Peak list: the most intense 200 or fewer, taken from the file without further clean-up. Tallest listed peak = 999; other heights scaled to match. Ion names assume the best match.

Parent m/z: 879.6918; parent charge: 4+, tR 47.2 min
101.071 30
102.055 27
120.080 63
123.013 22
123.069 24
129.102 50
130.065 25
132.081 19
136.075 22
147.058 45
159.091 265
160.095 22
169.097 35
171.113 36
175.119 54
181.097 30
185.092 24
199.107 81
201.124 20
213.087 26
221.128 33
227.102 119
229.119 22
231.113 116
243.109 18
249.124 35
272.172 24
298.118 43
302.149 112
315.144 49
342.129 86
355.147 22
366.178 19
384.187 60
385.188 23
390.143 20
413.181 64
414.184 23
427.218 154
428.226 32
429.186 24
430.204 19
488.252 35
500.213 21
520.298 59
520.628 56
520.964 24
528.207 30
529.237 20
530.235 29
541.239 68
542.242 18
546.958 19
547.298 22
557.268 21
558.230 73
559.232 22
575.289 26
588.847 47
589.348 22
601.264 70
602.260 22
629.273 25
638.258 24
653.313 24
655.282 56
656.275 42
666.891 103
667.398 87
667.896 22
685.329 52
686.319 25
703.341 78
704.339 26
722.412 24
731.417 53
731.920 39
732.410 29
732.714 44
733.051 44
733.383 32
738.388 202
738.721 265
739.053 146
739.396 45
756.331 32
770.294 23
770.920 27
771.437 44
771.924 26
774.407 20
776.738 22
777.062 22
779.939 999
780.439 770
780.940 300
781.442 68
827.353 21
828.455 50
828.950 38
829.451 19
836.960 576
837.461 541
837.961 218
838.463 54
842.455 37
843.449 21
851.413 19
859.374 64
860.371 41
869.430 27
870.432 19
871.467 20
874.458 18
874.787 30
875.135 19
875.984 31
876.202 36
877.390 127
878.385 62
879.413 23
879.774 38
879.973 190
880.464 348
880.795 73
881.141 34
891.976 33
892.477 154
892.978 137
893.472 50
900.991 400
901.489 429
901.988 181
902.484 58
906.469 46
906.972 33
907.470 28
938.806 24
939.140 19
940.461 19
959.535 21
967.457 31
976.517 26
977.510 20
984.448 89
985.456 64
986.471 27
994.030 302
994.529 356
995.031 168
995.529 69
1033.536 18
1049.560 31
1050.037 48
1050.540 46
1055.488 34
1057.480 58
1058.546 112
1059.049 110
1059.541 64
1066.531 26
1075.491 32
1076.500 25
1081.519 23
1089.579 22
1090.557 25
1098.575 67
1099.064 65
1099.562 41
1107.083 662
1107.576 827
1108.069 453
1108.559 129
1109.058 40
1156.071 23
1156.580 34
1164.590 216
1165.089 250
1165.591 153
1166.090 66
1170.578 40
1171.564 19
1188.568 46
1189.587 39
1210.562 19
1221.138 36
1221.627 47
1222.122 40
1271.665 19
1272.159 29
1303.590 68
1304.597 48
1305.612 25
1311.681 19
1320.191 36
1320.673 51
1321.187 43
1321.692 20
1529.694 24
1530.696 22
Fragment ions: 101.071 Q immonium | 102.055 E immonium | 120.080 F immonium | 159.091 W immonium | 160.095 W immonium isotope | 169.097 internal-AP | 171.113 internal-PT-CO | 175.119 y1 | 181.097 internal-PT-H2O | 185.092 internal-DP-CO | 199.107 internal-PT | 201.124 internal-SL | 213.087 internal-DP | 221.128 a2 | 227.102 internal-PE | 229.119 internal-ID | 231.113 b2-H2O | 243.109 internal-QN | 249.124 b2 | 302.149 b3-H2O | 315.144 internal-WQ | 342.129 internal-DPE | 384.187 internal-PASQ | 385.188 internal-PASQ isotope | 390.143 internal-SQC(+71.04) | 413.181 internal-PEW | 414.184 internal-PEW isotope | 427.218 internal-PTID | 428.226 internal-PTID isotope | 429.186 internal-WQN | 488.252 b5 | 520.298 y15+++ | 520.628 y15+++ isotope | 520.964 y15+++ 2nd isotope | 528.207 internal-DPEW | 541.239 internal-PEWQ | 542.242 internal-PEWQ isotope | 557.268 b6-H2O | 558.230 internal-EWQN | 559.232 internal-EWQN isotope | 575.289 b6 | 588.847 y11++ | 589.348 y11++ isotope | 653.313 internal-PTIDPE | 655.282 internal-PEWQN | 666.891 y13++ | 667.398 y13++ isotope | 667.896 y13++ 2nd isotope | 685.329 b7-H2O | 686.319 b7-NH3 | 703.341 b7 | 704.339 b7 isotope | 722.412 y14-H2O++ | 731.417 y14++ | 731.920 y14++ isotope | 738.388 y20+++ | 738.721 y20+++ isotope | 739.053 y20+++ 2nd isotope | 776.738 y21+++ | 779.939 y15++ | 780.439 y15++ isotope | 780.940 y15++ 2nd isotope | 781.442 y15++ 3rd isotope | 828.455 y16-NH3++ | 828.950 y16-NH3++ isotope | 829.451 y16-NH3++ 2nd isotope | 836.960 y16++ | 837.461 y16++ isotope | 837.961 y16++ 2nd isotope | 838.463 y16++ 3rd isotope | 859.374 b8-H2O | 860.371 b8-H2O isotope | 877.390 b8 | 891.976 y17-H2O++ | 892.477 y17-NH3++ | 892.978 y17-NH3++ isotope | 893.472 y17-NH3++ 2nd isotope | 900.991 y17++ | 901.489 y17++ isotope | 901.988 y17++ 2nd isotope | 902.484 y17++ 3rd isotope | 959.535 y9-NH3 | 994.030 y18++ | 994.529 y18++ isotope | 995.031 y18++ 2nd isotope | 995.529 y18++ 3rd isotope | 1050.037 y19-NH3++ | 1050.540 y19-NH3++ isotope | 1057.480 b10-H2O | 1058.546 y19++ | 1059.049 y19++ isotope | 1059.541 y19++ 2nd isotope | 1075.491 b10 | 1076.500 b10 isotope | 1098.575 y20-NH3++ | 1107.083 y20++ | 1107.576 y20++ isotope | 1108.069 y20++ 2nd isotope | 1156.071 y21-NH3++ | 1156.580 y21-NH3++ isotope | 1164.590 y21++ | 1165.089 y21++ isotope | 1165.591 y21++ 2nd isotope | 1166.090 y21++ 3rd isotope | 1188.568 b11 | 1221.138 y22++ | 1271.665 y23++ | 1272.159 y23++ isotope | 1303.590 b12 | 1304.597 b12 isotope | 1305.612 b12 2nd isotope | 1311.681 y24-NH3++ | 1320.191 y24++ | 1529.694 b14 | 1530.696 b14 isotope
Sequence: FTAPASQC(+71.04)PTIDPEWQNPEGVSLSAILFGGRR
Probability: 90%
PTMs: propionamide on C8
Formula: C156H239N43O48S
Calculated monoisotopic mass: 3514.7303 Da
Mass error: +2.2 ppm
Matched intensity: 80%
Backbone bonds with an ion: 18 of 31
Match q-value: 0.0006
Protein match: Phosphoenolpyruvate carboxykinase [GTP] (pckG, B2URF0)
Residues: 394-425
Precursor neutral mass: 3514.738 Da

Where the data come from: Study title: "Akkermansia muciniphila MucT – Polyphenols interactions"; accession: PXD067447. Organism of origin: Akkermansia muciniphila ATCC BAA-835. The sample: strain: MucT (ATCC BAA-835); material: cells; medium: basal medium; treatment: vehicle control; time: 21 h. Digestion enzyme: trypsin. Run on Orbitrap Exploris 480, fragmented with HCD.